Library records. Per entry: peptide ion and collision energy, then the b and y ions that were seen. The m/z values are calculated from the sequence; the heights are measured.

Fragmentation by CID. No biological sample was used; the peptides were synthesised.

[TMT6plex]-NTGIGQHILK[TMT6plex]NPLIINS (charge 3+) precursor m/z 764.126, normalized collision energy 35
1353.867, 4% <y10>
1240.783, 22% <y9>
1163.673, 4% <b9>
1127.699, 13% <y8>
1050.589, 4% <b8>
1036.143, 26% <b15^2>
979.601, 74% <b14^2>
937.505, 13% <b7>
923.559, 22% <y15^2>
923.059, 22% <b13^2>
866.517, 4% <b12^2>
817.991, 100% <b11^2>
800.446, 43% <b6>
770.441, 4% <y7>
672.388, 9% <b5>
656.398, 26% <y6>
582.340, 13% <b9^2>
525.798, 70% <b8^2>
502.282, 4% <b3>
469.256, 48% <b7^2>

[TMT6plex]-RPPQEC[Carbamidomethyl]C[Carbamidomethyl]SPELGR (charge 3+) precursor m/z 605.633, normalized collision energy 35
1429.620, 2% <y12>
1244.571, 2% <b8>
1107.456, 5% <y9>
978.413, 17% <y8>
837.478, 2% <b5>
820.890, 30% <b12^2>
818.383, 13% <y7>
792.379, 22% <b11^2>
735.837, 100% <b10^2>
715.314, 18% <y12^2>
708.435, 1% <b4>
671.316, 3% <b9^2>
666.787, 3% <y11^2>
658.352, 17% <y6>
622.789, 20% <b8^2>
580.377, 4% <b3>
579.273, 12% <b7^2>
571.320, 29% <y5>
554.232, 2% <y9^2>
499.258, 6% <b6^2>
489.710, 2% <y8^2>
474.267, 3% <y4>
419.243, 19% <b5^2>
409.695, 1% <y7^2>
386.271, 10% <b1>
354.721, 6% <b4^2>
345.224, 40% <y3>
290.692, 3% <b3^2>
286.164, 3% <y5^2>
232.140, 2% <y2>
175.119, 3% <y1>

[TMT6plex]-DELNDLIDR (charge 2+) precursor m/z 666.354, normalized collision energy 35
1157.589, 48% <b8>
1042.562, 12% <b7>
987.511, 15% <y8>
929.478, 15% <b6>
858.468, 14% <y7>
816.394, 100% <b5>
745.384, 3% <y6>
701.367, 5% <b4>
631.341, 2% <y5>
587.324, 7% <b3>
516.314, 96% <y4>
474.240, 14% <b2>
403.230, 1% <y3>
345.197, 14% <b1>
290.146, 1% <y2>

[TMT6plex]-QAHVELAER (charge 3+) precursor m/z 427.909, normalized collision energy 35
794.436, 1% <b5>
716.394, 28% <y6>
665.393, 2% <b4>
617.325, 70% <y5>
566.325, 51% <b3>
554.303, 24% <b8^2>
489.782, 31% <b7^2>
488.283, 47% <y4>
462.749, 1% <y8^2>
454.264, 28% <b6^2>
397.722, 61% <b5^2>
375.199, 21% <y3>
358.229, 28% <b1>
333.200, 27% <b4^2>
304.162, 3% <y2>
283.666, 100% <b3^2>
175.119, 22% <y1>

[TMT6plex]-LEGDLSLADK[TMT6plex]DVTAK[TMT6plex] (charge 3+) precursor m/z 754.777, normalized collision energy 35
1615.894, 1% <b11>
1305.778, 1% <y8>
1234.741, 2% <y7>
1143.609, 42% <b9>
1119.714, 2% <y6>
1028.583, 6% <b8>
960.538, 23% <y14^2>
957.545, 5% <b7>
944.027, 10% <b14^2>
908.509, 9% <b13^2>
896.017, 19% <y13^2>
867.506, 4% <y12^2>
857.985, 10% <b12^2>
844.461, 7% <b6>
809.993, 61% <y11^2>
808.451, 82% <b11^2>
762.456, 6% <y5>
757.429, 1% <b5>
709.935, 10% <y9^2>
653.393, 11% <y8^2>
647.429, 38% <y4>
644.345, 45% <b4>
617.874, 10% <y7^2>
560.361, 100% <y6^2>
548.361, 16% <y3>
529.318, 2% <b3>
472.297, 12% <b2>
447.313, 8% <y2>
376.276, 12% <y1>
343.254, 8% <b1>

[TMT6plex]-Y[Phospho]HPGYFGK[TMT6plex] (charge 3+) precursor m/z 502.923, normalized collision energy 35
927.396, 1% <b5>
897.503, 1% <y6>
800.450, 7% <y5>
764.333, 2% <b4>
743.429, 16% <y4>
610.259, 76% <b2>
580.366, 51% <y3>
566.247, 7% <b7^2>
537.736, 18% <b6^2>
473.200, 7% <b1>
464.202, 54% <b5^2>
449.255, 100% <y6^2>
433.297, 54% <y2>
382.670, 42% <b4^2>
376.276, 11% <y1>
372.218, 3% <y4^2>
354.159, 4% <b3^2>
305.633, 4% <b2^2>
290.686, 3% <y3^2>

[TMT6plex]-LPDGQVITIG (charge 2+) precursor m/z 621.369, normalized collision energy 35
1053.614, 11% <b8>
952.567, 33% <b7>
899.483, 22% <y9>
839.482, 22% <b6>
740.414, 11% <b5>
612.355, 100% <b4>
555.334, 22% <b3>
440.307, 67% <b2>
343.254, 33% <b1>
290.171, 11% <y3>

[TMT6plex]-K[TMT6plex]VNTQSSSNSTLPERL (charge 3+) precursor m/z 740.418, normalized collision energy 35
1533.750, 2% <y14>
1419.707, 1% <y13>
1318.660, 3% <y12>
1190.601, 9% <y11>
1116.678, 1% <b6>
1103.569, 8% <y10>
1029.646, 3% <b5>
1016.537, 7% <y9>
966.526, 8% <b14^2>
929.505, 7% <y8>
901.587, 2% <b4>
853.478, 12% <b12^2>
816.913, 3% <y15^2>
815.462, 7% <y7>
800.539, 3% <b3>
796.936, 16% <b11^2>
746.412, 5% <b10^2>
728.430, 13% <y6>
710.357, 1% <y13^2>
702.896, 100% <b9^2>
686.497, 2% <b2>
645.875, 7% <b8^2>
627.382, 7% <y5>
602.359, 8% <b7^2>
587.428, 4% <b1>
558.843, 11% <b6^2>
515.326, 16% <b5^2>
514.298, 23% <y4>
451.297, 5% <b4^2>
400.773, 6% <b3^2>
343.752, 3% <b2^2>
294.218, 3% <b1^2>
288.203, 4% <y2>

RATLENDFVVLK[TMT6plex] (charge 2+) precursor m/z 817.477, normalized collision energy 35
1477.846, 59% <y11>
1305.762, 2% <y9>
1258.679, 56% <b11>
1145.595, 17% <b10>
1063.635, 6% <y7>
1046.526, 42% <b9>
949.592, 2% <y6>
800.390, 38% <b7>
739.427, 27% <y11^2>
703.908, 5% <y10^2>
687.497, 12% <y4>
685.363, 4% <b6>
629.843, 13% <b11^2>
588.428, 21% <y3>
573.301, 8% <b10^2>
571.320, 4% <b5>
532.321, 3% <y7^2>
489.360, 41% <y2>
475.300, 33% <y6^2>
474.233, 3% <b8^2>
442.277, 1% <b4>
400.698, 14% <b7^2>
376.276, 100% <y1>
343.185, 2% <b6^2>

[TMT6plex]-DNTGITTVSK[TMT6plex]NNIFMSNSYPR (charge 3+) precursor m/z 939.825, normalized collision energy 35
1987.027, 2% <y15>
1885.979, 3% <y14>
1817.017, 1% <b13>
1786.911, 14% <y13>
1703.933, 2% <b12>
1699.879, 5% <y12>
1475.847, 2% <b10>
1342.621, 40% <y11>
1322.178, 54% <b20^2>
1273.652, 34% <b19^2>
1237.139, 100% <y20^2>
1228.578, 53% <y10>
1192.120, 37% <b18^2>
1180.118, 41% <y19^2>
1148.604, 38% <b17^2>
1129.594, 61% <y18^2>
1118.589, 15% <b9>
1114.535, 31% <y9>
1101.083, 16% <y17^2>
1091.583, 21% <b16^2>
1048.067, 26% <b15^2>
1044.541, 38% <y16^2>
1031.557, 29% <b8>
1001.451, 92% <y8>
994.017, 36% <y15^2>
982.546, 49% <b14^2>
943.493, 12% <y14^2>
909.012, 64% <b13^2>
893.959, 74% <y13^2>
854.383, 44% <y7>
852.470, 90% <b12^2>
850.443, 24% <y12^2>
831.441, 26% <b6>
795.449, 39% <b11^2>
738.427, 38% <b10^2>
730.393, 49% <b5>
723.342, 37% <y6>
671.814, 2% <y11^2>
636.310, 11% <y5>
617.309, 39% <b4>
614.793, 1% <y10^2>
560.288, 17% <b3>
522.267, 10% <y4>
501.229, 1% <y8^2>
459.240, 14% <b2>
435.235, 7% <y3>
427.695, 2% <y7^2>
362.175, 2% <y6^2>
345.197, 25% <b1>
272.172, 5% <y2>

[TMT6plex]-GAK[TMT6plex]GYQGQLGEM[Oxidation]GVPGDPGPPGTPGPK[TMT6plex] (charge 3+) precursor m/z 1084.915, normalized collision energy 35
1850.984, 15% <b14>
1547.858, 2% <b11>
1402.753, 35% <y13>
1390.708, 1% <b25^2>
1361.794, 3% <b9>
1313.670, 10% <b23^2>
1305.700, 5% <y12>
1263.147, 1% <b22^2>
1248.710, 3% <b8>
1137.583, 6% <b19^2>
1133.652, 58% <y10>
1067.046, 1% <y20^2>
1063.630, 19% <b6>
1060.546, 100% <b17^2>
1036.599, 3% <y9>
1003.032, 3% <b16^2>
979.577, 8% <y8>
974.522, 1% <b15^2>
946.475, 1% <y18^2>
935.571, 1% <b5>
925.995, 81% <b14^2>
917.964, 2% <y17^2>
882.525, 2% <y7>
876.461, 8% <b13^2>
847.950, 3% <b12^2>
774.433, 5% <b11^2>
728.450, 1% <y5>
709.911, 1% <b10^2>
701.880, 25% <y13^2>
681.401, 1% <b9^2>
627.403, 23% <y4>
624.859, 3% <b8^2>
567.329, 13% <y10^2>
530.350, 2% <y3>
490.292, 8% <y8^2>
473.328, 3% <y2>

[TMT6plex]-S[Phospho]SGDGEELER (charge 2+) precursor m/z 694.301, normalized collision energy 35
1213.482, 11% <b9>
1084.440, 5% <b8>
991.433, 23% <y9>
971.356, 13% <b7>
904.401, 10% <y8>
847.379, 5% <y7>
842.313, 10% <b6>
732.352, 100% <y6>
713.270, 3% <b5>
675.331, 3% <y5>
656.249, 66% <b4>
546.288, 20% <y4>
541.222, 5% <b3>
484.201, 2% <b2>
417.246, 17% <y3>
397.169, 10% <b1>
304.162, 2% <y2>

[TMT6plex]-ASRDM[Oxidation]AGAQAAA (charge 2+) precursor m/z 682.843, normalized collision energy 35
1133.557, 3% <b9>
1064.479, 3% <y11>
1005.498, 3% <b8>
977.447, 1% <y10>
934.461, 1% <b7>
877.440, 2% <b6>
806.403, 3% <b5>
706.319, 5% <y8>
659.367, 29% <b4>
638.319, 100% <b11^2>
602.801, 60% <b10^2>
567.282, 36% <b9^2>
559.283, 2% <y7>
544.340, 3% <b3>
532.743, 1% <y11^2>
503.253, 4% <b8^2>
489.227, 2% <y10^2>
488.246, 1% <y6>
467.734, 2% <b7^2>
439.224, 2% <b6^2>
431.225, 1% <y5>
360.188, 2% <y4>
301.207, 2% <b1>